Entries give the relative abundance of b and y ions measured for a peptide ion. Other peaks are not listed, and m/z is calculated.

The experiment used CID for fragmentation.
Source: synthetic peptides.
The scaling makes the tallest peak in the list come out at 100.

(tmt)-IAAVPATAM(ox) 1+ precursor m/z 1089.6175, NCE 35
mass=343.254;height=5 b1,
mass=414.291;height=14 b2,
mass=485.328;height=36 b3,
mass=506.228;height=20 y5,
mass=584.397;height=100 b4,
mass=605.296;height=2 y6,
mass=681.450;height=1 b5,
mass=747.371;height=2 y8,
mass=752.487;height=9 b6,
mass=853.534;height=16 b7,
mass=924.572;height=24 b8

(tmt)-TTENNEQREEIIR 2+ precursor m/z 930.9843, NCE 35
mass=288.203;height=4 y2,
mass=331.218;height=11 b1,
mass=401.287;height=48 y3,
mass=432.266;height=11 b2,
mass=530.330;height=59 y4,
mass=561.308;height=48 b3,
mass=593.812;height=4 y9^2+,
mass=601.802;height=7 b8^2+,
mass=650.834;height=70 y10^2+,
mass=659.372;height=33 y5,
mass=666.323;height=7 b9^2+,
mass=675.351;height=22 b4,
mass=715.355;height=11 y11^2+,
mass=730.844;height=52 b10^2+,
mass=765.879;height=7 y12^2+,
mass=787.386;height=70 b11^2+,
mass=789.394;height=33 b5,
mass=815.473;height=7 y6,
mass=843.928;height=93 b12^2+,
mass=918.437;height=44 b6,
mass=943.532;height=44 y7,
mass=1046.495;height=19 b7,
mass=1072.575;height=11 y8,
mass=1186.617;height=11 y9,
mass=1202.596;height=19 b8,
mass=1300.660;height=44 y10,
mass=1331.639;height=56 b9,
mass=1460.682;height=70 b10,
mass=1530.751;height=7 y12,
mass=1573.766;height=19 b11,
mass=1686.850;height=100 b12

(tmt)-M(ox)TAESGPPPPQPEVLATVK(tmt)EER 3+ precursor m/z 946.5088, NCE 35
mass=637.388;height=11 y9^2+,
mass=678.333;height=11 b4,
mass=701.909;height=11 y10^2+,
mass=750.435;height=67 y11^2+,
mass=765.365;height=11 b5,
mass=822.386;height=44 b6,
mass=862.991;height=11 y13^2+,
mass=911.517;height=56 y14^2+,
mass=919.439;height=89 b7,
mass=960.044;height=33 y15^2+,
mass=1008.570;height=100 y16^2+,
mass=1037.081;height=22 y17^2+,
mass=1061.615;height=11 y7,
mass=1080.597;height=44 y18^2+,
mass=1145.118;height=22 y19^2+,
mass=1174.699;height=11 y8,
mass=1231.160;height=22 y21^2+,
mass=1267.682;height=22 b20^2+,
mass=1332.204;height=44 b21^2+,
mass=1338.656;height=22 b11,
mass=1499.863;height=56 y11,
mass=1724.974;height=22 y13,
mass=1822.027;height=11 y14

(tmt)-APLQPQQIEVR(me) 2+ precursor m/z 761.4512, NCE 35
mass=288.203;height=28 y2,
mass=301.207;height=50 b1,
mass=398.260;height=4 b2,
mass=417.246;height=4 y3,
mass=442.253;height=2 y7^2+,
mass=511.344;height=14 b3,
mass=530.330;height=4 y4,
mass=611.351;height=25 y10^2+,
mass=639.403;height=75 b4,
mass=658.388;height=4 y5,
mass=736.456;height=1 b5,
mass=786.447;height=3 y6,
mass=864.514;height=8 b6,
mass=883.500;height=88 y7,
mass=992.573;height=9 b7,
mass=1011.558;height=11 y8,
mass=1105.657;height=7 b8,
mass=1124.642;height=4 y9,
mass=1221.695;height=100 y10,
mass=1234.699;height=34 b9,
mass=1333.768;height=10 b10

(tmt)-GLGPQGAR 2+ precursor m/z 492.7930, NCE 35
mass=175.119;height=39 y1,
mass=246.156;height=3 y2,
mass=287.192;height=29 b1,
mass=303.178;height=12 y3,
mass=400.276;height=51 b2,
mass=431.236;height=7 y4,
mass=457.297;height=100 b3,
mass=528.289;height=28 y5,
mass=554.350;height=8 b4,
mass=585.310;height=72 y6,
mass=682.409;height=84 b5,
mass=698.394;height=27 y7,
mass=739.430;height=59 b6,
mass=810.467;height=85 b7

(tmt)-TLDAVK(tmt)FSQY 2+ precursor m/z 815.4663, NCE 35
mass=331.218;height=9 b1,
mass=444.302;height=9 b2,
mass=544.240;height=36 y4,
mass=559.329;height=100 b3,
mass=617.384;height=26 b7^2+,
mass=630.366;height=17 b4,
mass=660.900;height=36 b8^2+,
mass=724.929;height=52 b9^2+,
mass=729.434;height=18 b5,
mass=901.498;height=29 y5,
mass=1000.567;height=12 y6,
mass=1071.604;height=95 y7,
mass=1086.692;height=5 b6,
mass=1186.631;height=18 y8,
mass=1233.761;height=2 b7,
mass=1299.715;height=14 y9,
mass=1320.793;height=2 b8

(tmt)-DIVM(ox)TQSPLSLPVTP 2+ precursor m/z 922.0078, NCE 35
mass=413.239;height=30 y4,
mass=458.281;height=2 b2,
mass=526.324;height=3 y5,
mass=557.350;height=4 b3,
mass=704.385;height=3 b4,
mass=805.433;height=7 b5,
mass=823.492;height=7 y8,
mass=910.524;height=3 y9,
mass=933.491;height=14 b6,
mass=1020.523;height=15 b7,
mass=1230.660;height=6 b9,
mass=1286.666;height=1 y12,
mass=1317.692;height=7 b10,
mass=1430.776;height=100 b11,
mass=1626.897;height=5 b13

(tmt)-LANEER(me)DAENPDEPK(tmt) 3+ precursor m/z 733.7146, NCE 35
mass=343.254;height=5 b1,
mass=376.276;height=10 y1,
mass=407.729;height=2 y5^2+,
mass=414.291;height=4 b2,
mass=464.750;height=1 y6^2+,
mass=473.328;height=45 y2,
mass=478.772;height=2 b6^2+,
mass=528.334;height=5 b3,
mass=529.272;height=1 y7^2+,
mass=536.285;height=18 b7^2+,
mass=571.804;height=4 b8^2+,
mass=602.371;height=25 y3,
mass=622.304;height=5 y9^2+,
mass=636.325;height=29 b9^2+,
mass=657.377;height=23 b4,
mass=693.347;height=33 b10^2+,
mass=707.362;height=7 y10^2+,
mass=717.398;height=5 y4,
mass=741.873;height=3 b11^2+,
mass=771.883;height=32 y11^2+,
mass=786.419;height=10 b5,
mass=799.386;height=100 b12^2+,
mass=814.451;height=22 y5,
mass=836.405;height=2 y12^2+,
mass=863.908;height=35 b13^2+,
mass=893.426;height=5 y13^2+,
mass=912.434;height=2 b14^2+,
mass=928.494;height=18 y6,
mass=1057.536;height=1 y7,
mass=1071.563;height=2 b7,
mass=1128.573;height=7 y8,
mass=1271.643;height=2 b9,
mass=1385.686;height=3 b10,
mass=1597.766;height=2 b12,
mass=1726.808;height=1 b13

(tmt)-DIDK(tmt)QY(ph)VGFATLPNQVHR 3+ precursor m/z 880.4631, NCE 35
mass=312.178;height=4 y2,
mass=345.197;height=18 b1,
mass=375.704;height=3 y6^2+,
mass=411.246;height=4 y3,
mass=432.246;height=2 y7^2+,
mass=458.281;height=12 b2,
mass=465.787;height=6 b4^2+,
mass=482.770;height=1 y8^2+,
mass=518.288;height=2 y9^2+,
mass=529.816;height=22 b5^2+,
mass=539.305;height=6 y4,
mass=573.308;height=60 b3,
mass=591.823;height=4 y10^2+,
mass=620.333;height=7 y11^2+,
mass=651.331;height=41 b6^2+,
mass=653.348;height=10 y5,
mass=669.867;height=2 y12^2+,
mass=700.865;height=31 b7^2+,
mass=729.376;height=26 b8^2+,
mass=750.401;height=100 y6,
mass=791.382;height=10 y13^2+,
mass=802.910;height=36 b9^2+,
mass=838.428;height=67 b10^2+,
mass=855.412;height=12 y14^2+,
mass=863.485;height=47 y7,
mass=888.952;height=5 b11^2+,
mass=930.566;height=5 b4,
mass=945.494;height=19 b12^2+,
mass=964.532;height=32 y8,
mass=994.021;height=6 b13^2+,
mass=1034.041;height=74 y15^2+,
mass=1035.569;height=30 y9,
mass=1051.042;height=3 b14^2+,
mass=1058.625;height=4 b5,
mass=1091.554;height=7 y16^2+,
mass=1115.072;height=7 b15^2+,
mass=1148.096;height=16 y17^2+,
mass=1164.606;height=10 b16^2+,
mass=1182.638;height=14 y10,
mass=1233.135;height=21 b17^2+,
mass=1239.659;height=25 y11,
mass=1301.654;height=6 b6,
mass=1338.728;height=9 y12,
mass=1400.723;height=4 b7,
mass=1457.744;height=1 b8,
mass=1581.757;height=2 y13,
mass=1604.813;height=11 b9,
mass=1675.850;height=1 b10

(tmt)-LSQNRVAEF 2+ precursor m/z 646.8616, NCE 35
mass=343.254;height=13 b1,
mass=414.748;height=25 b5^2+,
mass=430.286;height=8 b2,
mass=464.282;height=9 b6^2+,
mass=499.801;height=18 b7^2+,
mass=558.345;height=11 b3,
mass=564.322;height=100 b8^2+,
mass=621.336;height=3 y5,
mass=672.388;height=6 b4,
mass=735.378;height=4 y6,
mass=828.489;height=1 b5,
mass=863.437;height=4 y7,
mass=927.557;height=1 b6,
mass=950.469;height=30 y8,
mass=998.594;height=3 b7,
mass=1127.637;height=1 b8

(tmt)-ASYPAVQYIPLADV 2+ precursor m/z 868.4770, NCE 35
mass=514.287;height=60 y5,
mass=551.303;height=5 b3,
mass=627.371;height=6 y6,
mass=719.393;height=2 b5,
mass=790.435;height=3 y7,
mass=818.461;height=12 b6,
mass=918.493;height=8 y8,
mass=946.520;height=6 b7,
mass=1017.562;height=1 y9,
mass=1109.583;height=8 b8,
mass=1185.651;height=6 y11,
mass=1222.667;height=100 b9

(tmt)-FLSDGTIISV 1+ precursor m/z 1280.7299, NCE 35
mass=377.239;height=2 b1,
mass=490.323;height=7 b2,
mass=577.355;height=5 b3,
mass=692.382;height=61 b4,
mass=749.403;height=7 b5,
mass=850.451;height=37 b6,
mass=904.499;height=2 y9,
mass=963.535;height=70 b7,
mass=1076.619;height=100 b8,
mass=1163.651;height=33 b9

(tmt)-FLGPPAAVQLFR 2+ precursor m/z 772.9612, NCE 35
mass=322.187;height=4 y2,
mass=377.239;height=63 b1,
mass=435.271;height=2 y3,
mass=490.323;height=49 b2,
mass=499.793;height=7 y9^2+,
mass=547.344;height=65 b3,
mass=563.330;height=3 y4,
mass=644.397;height=4 b4,
mass=662.398;height=4 y5,
mass=733.436;height=5 y6,
mass=741.450;height=2 b5,
mass=804.473;height=3 y7,
mass=812.487;height=12 b6,
mass=883.524;height=24 b7,
mass=901.525;height=13 y8,
mass=982.592;height=14 b8,
mass=998.578;height=83 y9,
mass=1055.600;height=100 y10,
mass=1110.651;height=10 b9,
mass=1168.684;height=61 y11,
mass=1223.735;height=5 b10,
mass=1370.803;height=9 b11

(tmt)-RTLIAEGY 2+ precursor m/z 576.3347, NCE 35
mass=182.081;height=7 y1,
mass=239.103;height=10 y2,
mass=357.247;height=10 b4^2+,
mass=368.145;height=1 y3,
mass=386.271;height=3 b1,
mass=392.766;height=21 b5^2+,
mass=439.182;height=2 y4,
mass=457.287;height=100 b6^2+,
mass=485.798;height=45 b7^2+,
mass=487.319;height=2 b2,
mass=600.403;height=5 b3,
mass=713.487;height=14 b4,
mass=766.398;height=1 y7,
mass=784.524;height=15 b5,
mass=913.567;height=13 b6,
mass=970.588;height=6 b7